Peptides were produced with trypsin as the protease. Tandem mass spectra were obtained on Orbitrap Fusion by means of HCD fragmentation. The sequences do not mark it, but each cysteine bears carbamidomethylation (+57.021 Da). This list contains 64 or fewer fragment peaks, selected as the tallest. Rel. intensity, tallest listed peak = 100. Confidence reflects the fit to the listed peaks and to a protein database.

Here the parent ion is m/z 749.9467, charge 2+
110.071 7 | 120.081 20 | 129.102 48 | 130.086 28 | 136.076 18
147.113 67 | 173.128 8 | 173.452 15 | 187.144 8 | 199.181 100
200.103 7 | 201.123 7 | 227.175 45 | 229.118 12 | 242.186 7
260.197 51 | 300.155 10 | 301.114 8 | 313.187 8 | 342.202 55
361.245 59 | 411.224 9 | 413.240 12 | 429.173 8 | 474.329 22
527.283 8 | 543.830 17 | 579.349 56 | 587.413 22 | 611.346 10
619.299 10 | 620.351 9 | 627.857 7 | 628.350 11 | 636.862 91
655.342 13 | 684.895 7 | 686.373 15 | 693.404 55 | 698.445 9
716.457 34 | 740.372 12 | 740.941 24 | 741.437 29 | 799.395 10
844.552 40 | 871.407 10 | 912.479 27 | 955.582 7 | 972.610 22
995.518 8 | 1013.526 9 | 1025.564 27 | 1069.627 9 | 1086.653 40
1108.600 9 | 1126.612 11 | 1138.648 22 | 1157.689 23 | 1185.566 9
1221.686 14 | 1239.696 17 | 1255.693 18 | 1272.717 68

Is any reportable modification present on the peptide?
No modifications to list.

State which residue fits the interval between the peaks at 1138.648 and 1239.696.
The spacing comes out at 101.048. That corresponds to threonine (T), residue mass 101.048.

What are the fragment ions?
{"y1+": 147.113, "y2+": 260.197, "y3+": 361.245, "y4+": 474.329, "y5+": 587.413, "y6+": 716.457, "y7+": 844.552, "y8+": 972.610, "y9+": 1086.653, "y9++": 543.830, "y10+": 1157.689, "y10++": 579.349, "y11+": 1272.717, "y11++": 636.862, "y12++": 693.404, "b2+": 227.175, "b3+": 342.202, "b4+": 413.240, "b5+": 527.283, "b6+": 655.342, "b8+": 912.479, "b9+": 1025.564, "b10+": 1138.648, "b11+": 1239.696, "b11++": 620.351, "y1-H2O+": 129.102, "y1-NH3+": 130.086, "y2-H2O+": 242.186, "y6-H2O+": 698.445, "y8-NH3+": 955.582, "y9-NH3+": 1069.627, "y11-NH3+": 1255.693, "y11-H2O++": 627.857, "y11-NH3++": 628.350, "y12-NH3++": 684.895, "b11-H2O+": 1221.686, "b11-H2O++": 611.346, "a2+": 199.181, "prec-H2O++": 740.941, "prec-NH3++": 741.437, "int. LD-CO": 201.123, "int. LD": 229.118, "int. LDA": 300.155, "int. DAN": 301.114, "int. DANQ": 429.173}

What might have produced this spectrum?
  LLDANQKELLTLK | 99%

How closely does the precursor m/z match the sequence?
By calculation the m/z is 749.9456, which means an error of +1.5 ppm.

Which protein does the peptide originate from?
Membrane-bound component of nickel/cobalt ECF transporter, NikN-like (SMUL_1633, A0AA86ALI9, Sulfurospirillum multivorans), residues 50 to 62.

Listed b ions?
b2, b3, b4, b5, b6, b8, b9, b10 and b11.